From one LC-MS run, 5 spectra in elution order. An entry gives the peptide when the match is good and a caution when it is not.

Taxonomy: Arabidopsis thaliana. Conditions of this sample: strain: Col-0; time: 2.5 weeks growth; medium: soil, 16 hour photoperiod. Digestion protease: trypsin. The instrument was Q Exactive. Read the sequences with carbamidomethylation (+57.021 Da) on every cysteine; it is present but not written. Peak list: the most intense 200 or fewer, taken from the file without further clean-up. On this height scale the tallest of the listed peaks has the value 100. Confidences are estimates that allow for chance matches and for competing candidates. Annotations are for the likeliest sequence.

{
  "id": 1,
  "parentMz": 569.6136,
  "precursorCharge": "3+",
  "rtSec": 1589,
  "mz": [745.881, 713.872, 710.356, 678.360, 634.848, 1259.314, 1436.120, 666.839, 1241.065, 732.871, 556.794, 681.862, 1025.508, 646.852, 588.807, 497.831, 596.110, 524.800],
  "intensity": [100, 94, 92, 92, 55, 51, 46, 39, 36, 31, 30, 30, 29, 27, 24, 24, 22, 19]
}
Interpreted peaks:
y9++	588.81
y11++ +GV	666.84
y12++ +S	710.36
y13++ +A	745.88
y9-CH4SO++	556.79
y12-CH4SO++	678.36
y13-CH4SO++	713.87
Call: TDASGVSM(+15.99)LKEHLM(+15.99)R
Posterior probability: 0.90

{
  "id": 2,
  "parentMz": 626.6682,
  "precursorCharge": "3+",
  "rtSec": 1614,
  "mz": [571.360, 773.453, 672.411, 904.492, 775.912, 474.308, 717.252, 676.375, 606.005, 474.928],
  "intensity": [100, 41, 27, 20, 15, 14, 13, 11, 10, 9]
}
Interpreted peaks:
y4	474.31
y5 +P	571.36
y6 +T	672.41
y7 +T	773.45
y8 +M	904.49
Call: NTIKEKMEMTTPVVTR
Posterior probability: 0.90

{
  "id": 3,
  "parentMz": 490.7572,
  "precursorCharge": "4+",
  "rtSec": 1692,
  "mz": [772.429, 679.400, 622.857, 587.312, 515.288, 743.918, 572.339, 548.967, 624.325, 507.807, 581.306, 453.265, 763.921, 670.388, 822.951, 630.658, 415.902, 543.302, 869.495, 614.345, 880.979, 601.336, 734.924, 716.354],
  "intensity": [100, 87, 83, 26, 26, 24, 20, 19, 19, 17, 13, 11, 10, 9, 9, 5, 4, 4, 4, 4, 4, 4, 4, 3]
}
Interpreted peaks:
y8++	507.81
y10++ +TE	622.86
y11++ +L	679.40
y11+++	453.27
y12++ +E	743.92
y13++ +G	772.43
y13+++	515.29
y14++ +T	822.95
y14+++	548.97
y15+++ +D	587.31
y7-NH3	869.50
y10-NH3++	614.35
y11-H2O++	670.39
y13-NH3++	763.92
Call: AEDTGELTEKEIIRAER
Posterior probability: 0.90

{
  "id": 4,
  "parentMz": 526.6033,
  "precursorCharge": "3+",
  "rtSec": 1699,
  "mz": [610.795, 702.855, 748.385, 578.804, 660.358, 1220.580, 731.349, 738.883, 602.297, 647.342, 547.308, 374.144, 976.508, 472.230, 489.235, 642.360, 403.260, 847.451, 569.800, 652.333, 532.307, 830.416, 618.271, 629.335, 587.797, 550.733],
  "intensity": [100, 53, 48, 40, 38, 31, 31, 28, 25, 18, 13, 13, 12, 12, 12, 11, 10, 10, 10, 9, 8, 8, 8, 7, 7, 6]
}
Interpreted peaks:
y4	403.26
y5 +E	532.31
y6 +D	647.34
y7 +T	748.39
y8 +V	847.45
y9 +E	976.51
y11 +PM(+15.99)	1220.58
y11++	610.80
b5	602.30
b6 +E	731.35
b7 +V	830.42
y6-H2O	629.34
Call: IPFPM(+15.99)EVTDEKGAK
Posterior probability: 0.99

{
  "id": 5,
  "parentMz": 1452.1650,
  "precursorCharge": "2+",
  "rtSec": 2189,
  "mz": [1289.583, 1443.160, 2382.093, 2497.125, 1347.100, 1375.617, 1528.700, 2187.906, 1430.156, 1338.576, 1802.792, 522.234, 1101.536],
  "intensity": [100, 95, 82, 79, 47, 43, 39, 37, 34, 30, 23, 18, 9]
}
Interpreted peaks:
y4	522.23
y11	1375.62
y16	1802.79
y23++	1289.58
y24++ +D	1347.10
b10	1101.54
b15	1528.70
b22	2382.09
b23 +D	2497.13
y24-NH3++	1338.58
precursor-H2O++	1443.16
Call: LPDSFRPSSNPGTGDFEVTYVDDTMR
Posterior probability: 0.60